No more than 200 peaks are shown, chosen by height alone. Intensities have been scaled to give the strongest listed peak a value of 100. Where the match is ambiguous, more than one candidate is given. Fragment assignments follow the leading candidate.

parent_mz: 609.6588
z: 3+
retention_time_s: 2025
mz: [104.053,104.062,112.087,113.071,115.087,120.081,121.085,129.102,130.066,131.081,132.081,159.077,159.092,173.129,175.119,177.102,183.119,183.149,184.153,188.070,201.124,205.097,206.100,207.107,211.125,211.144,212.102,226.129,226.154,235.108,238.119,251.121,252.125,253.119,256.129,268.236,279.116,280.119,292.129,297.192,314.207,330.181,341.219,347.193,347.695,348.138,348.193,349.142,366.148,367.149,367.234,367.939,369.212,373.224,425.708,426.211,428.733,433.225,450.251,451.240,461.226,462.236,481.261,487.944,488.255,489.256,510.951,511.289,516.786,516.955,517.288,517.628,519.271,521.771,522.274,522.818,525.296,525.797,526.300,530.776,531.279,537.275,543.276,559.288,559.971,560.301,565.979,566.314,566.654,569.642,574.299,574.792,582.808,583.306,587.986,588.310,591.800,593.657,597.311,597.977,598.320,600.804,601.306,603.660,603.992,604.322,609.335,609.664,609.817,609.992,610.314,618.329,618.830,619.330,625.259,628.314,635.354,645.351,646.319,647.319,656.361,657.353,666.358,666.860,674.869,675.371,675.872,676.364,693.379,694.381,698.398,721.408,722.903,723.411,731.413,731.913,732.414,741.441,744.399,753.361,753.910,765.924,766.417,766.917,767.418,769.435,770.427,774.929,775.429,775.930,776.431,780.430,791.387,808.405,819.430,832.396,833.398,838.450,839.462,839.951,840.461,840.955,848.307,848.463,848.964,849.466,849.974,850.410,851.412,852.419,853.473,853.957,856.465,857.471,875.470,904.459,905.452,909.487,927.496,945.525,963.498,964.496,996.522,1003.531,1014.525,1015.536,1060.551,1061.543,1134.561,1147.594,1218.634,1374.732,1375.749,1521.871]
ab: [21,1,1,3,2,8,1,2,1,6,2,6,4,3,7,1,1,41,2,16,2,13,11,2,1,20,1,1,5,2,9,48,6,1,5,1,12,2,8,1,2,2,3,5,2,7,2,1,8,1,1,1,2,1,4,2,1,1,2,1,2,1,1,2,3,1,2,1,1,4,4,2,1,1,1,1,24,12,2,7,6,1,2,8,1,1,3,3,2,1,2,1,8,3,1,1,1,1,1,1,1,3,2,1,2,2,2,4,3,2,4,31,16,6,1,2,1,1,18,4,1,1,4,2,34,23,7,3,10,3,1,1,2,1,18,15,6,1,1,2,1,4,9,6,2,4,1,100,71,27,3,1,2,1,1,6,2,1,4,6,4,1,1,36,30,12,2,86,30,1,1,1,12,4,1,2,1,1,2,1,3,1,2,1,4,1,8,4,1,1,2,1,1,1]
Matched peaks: y1 = 175.12; y5 = 693.38; y5^2 = 347.19; y6 = 808.41; y8^2 = 525.30; y9^2 = 582.81; y10^2 = 618.33; y11^2 = 674.87; y12^2 = 731.41; y12^3 = 487.94; y13^2 = 774.93; y13^3 = 516.96; y14^2 = 848.46; y14^3 = 565.98; b2 = 279.12; b3 = 366.15; y6-NH3 = 791.39; y7-NH3 = 904.46; y8-NH3^2 = 516.79; y9-NH3 = 1147.59; y11-NH3^2 = 666.36; y12-NH3^2 = 722.90; y13-H2O^2 = 765.92; y13-NH3^2 = 766.42; y14-H2O^2 = 839.46; y14-NH3^2 = 839.95; b3-H2O = 348.14; b4-H2O = 461.23; b10-NH3^2 = 559.29; a2 = 251.12; int(SL-CO) = 173.13; int(SL) = 201.12; int(FS) = 235.11; int(SLL) = 314.21; int(FSL-H2O) = 330.18; int(FSL) = 348.19; int(NTFR) = 519.27; imm M = 104.05; imm R-NH3 = 112.09; imm F = 120.08; imm F M+1 = 121.09; a2 M+1 = 252.13; b2 M+1 = 280.12; y5^2 M+1 = 347.70; b3-H2O M+1 = 349.14; b3 M+1 = 367.15; y13^3 M+1 = 517.29; y8^2 M+1 = 525.80; y8^2 M+2 = 526.30; y14^3 M+1 = 566.31; y9^2 M+1 = 583.31; y10^2 M+1 = 618.83; y10^2 M+2 = 619.33; y11-NH3^2 M+1 = 666.86; y11^2 M+1 = 675.37; y11^2 M+2 = 675.87; y5 M+1 = 694.38; y12-NH3^2 M+1 = 723.41; y12^2 M+1 = 731.91; y12^2 M+2 = 732.41; y13-NH3^2 M+1 = 766.92; y13-NH3^2 M+2 = 767.42; y13^2 M+1 = 775.43; y13^2 M+2 = 775.93; y13^2 M+3 = 776.43; y14^2 M+1 = 848.96; y14^2 M+2 = 849.47; y14^2 M+3 = 849.97
Ranked matches: {"MFSLLADKLDNTFRR": "99%"}
PTMs: none
Calculated monoisotopic mass: 1825.9509 Da
Share of listed intensity explained: 60%
Bond coverage: 10 of 14
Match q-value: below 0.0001
Protein match: Signal recognition particle protein (ffh, B2UPS9)
Taxon: Akkermansia muciniphila
Neutral mass: 1825.955 Da
Looks chimeric with: GTPIPKFDASW (2+), giving b2 = 159.08; y1 = 205.10; b3 = 256.13; y2 = 292.13; b4 = 369.21; y5 = 625.26; y6 = 753.36; y7 = 850.41; b9 = 927.50; y8 = 963.50; b10 = 1014.53; y9 = 1060.55

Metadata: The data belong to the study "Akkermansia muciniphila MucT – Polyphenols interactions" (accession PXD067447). Organism: Akkermansia muciniphila ATCC BAA-835. Recorded for this sample: strain: MucT (ATCC BAA-835); material: cells; medium: basal medium; treatment: vehicle control; time: 12 h. The proteins were cleaved with trypsin. MS2 spectra: HCD, acquired on Orbitrap Exploris 480.